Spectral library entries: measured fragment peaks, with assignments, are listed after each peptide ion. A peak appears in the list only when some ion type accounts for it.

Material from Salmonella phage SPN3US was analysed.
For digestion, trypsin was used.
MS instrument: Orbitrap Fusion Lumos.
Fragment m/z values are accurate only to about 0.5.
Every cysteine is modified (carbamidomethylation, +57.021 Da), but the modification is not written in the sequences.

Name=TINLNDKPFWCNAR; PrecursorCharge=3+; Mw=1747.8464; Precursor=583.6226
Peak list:
120.01  5 "imm F"
175.10  4 "y1"
187.14  100 "a2"
215.14  13 "b2"
228.05  10 "y2-18"
246.10  5 "y2"
329.12  5 "b3"
343.15  5 "y3-17"
475.66  4 "y7(2+)"
520.17  6 "y4"
597.21  3 "y9(2+)"
654.22  11 "y10(2+) or b6-17"
706.27  9 "y5"
707.27  5 "y5 iso1"
710.89  7 "y11(2+)"
767.91  29 "y12(2+)"
853.32  5 "y6"
950.34  60 "y7"
951.32  25 "y7 iso1"
1078.49  4 "y8"
END
P(correct): 0.99

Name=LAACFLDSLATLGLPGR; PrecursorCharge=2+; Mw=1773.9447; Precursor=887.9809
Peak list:
120.04  11 "imm F"
157.14  12 "a2 or y1-18"
175.15  13 "y1"
185.19  32 "b2"
232.16  17 "y2"
256.15  17 "b3"
312.16  10 "y3-17"
329.21  100 "y3"
388.26  10 "a4"
416.17  11 "b4"
442.26  15 "y4"
499.30  52 "y5"
535.28  13 "a5"
563.27  15 "b5"
612.36  26 "y6"
676.39  6 "b6"
713.47  38 "y7"
784.43  56 "y8"
791.35  6 "b7"
878.33  6 "b8"
897.51  28 "y9"
984.54  44 "y10"
1081.58  6 "y11-18"
1099.61  67 "y11"
1100.60  7 "y11 iso1"
1212.61  37 "y12"
1359.68  20 "y13"
END
P(correct): 0.99

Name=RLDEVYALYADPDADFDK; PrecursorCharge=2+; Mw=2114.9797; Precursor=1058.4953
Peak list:
129.07  57 "a1"
136.07  44 "imm Y"
147.07  77 "y1"
262.19  69 "y2"
270.21  19 "b2"
385.15  52 "b3"
409.17  84 "y3"
486.21  21 "a4"
514.16  24 "b4"
524.18  38 "y4"
595.15  56 "y5"
613.25  20 "b5"
748.38  24 "a6"
776.35  20 "b6"
790.24  19 "y7-17"
807.29  100 "y7"
847.39  32 "b7"
960.40  33 "b8"
1309.60  23 "b11"
END
P(correct): 0.99

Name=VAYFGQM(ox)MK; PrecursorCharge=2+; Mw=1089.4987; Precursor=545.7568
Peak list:
120.19  18 "imm F"
129.18  7 "y1-18"
136.14  100 "imm Y"
143.13  45 "a2"
147.13  7 "y1"
171.10  41 "b2"
261.18  5 "y2-17"
278.22  5 "y2"
334.27  13 "b3"
379.18  6 "y6(2+)"
425.18  11 "y3"
460.72  8 "y7(2+)"
535.21  4 "y4-18"
536.96  11 "prec-18(2+)"
553.21  4 "y4"
610.26  68 "y5"
611.25  7 "y5 iso1"
757.31  59 "y6"
758.28  7 "y6 iso1"
920.36  38 "y7"
921.30  5 "y7 iso1"
927.42  12 "b8-17"
991.46  19 "y8"
END
P(correct): 0.95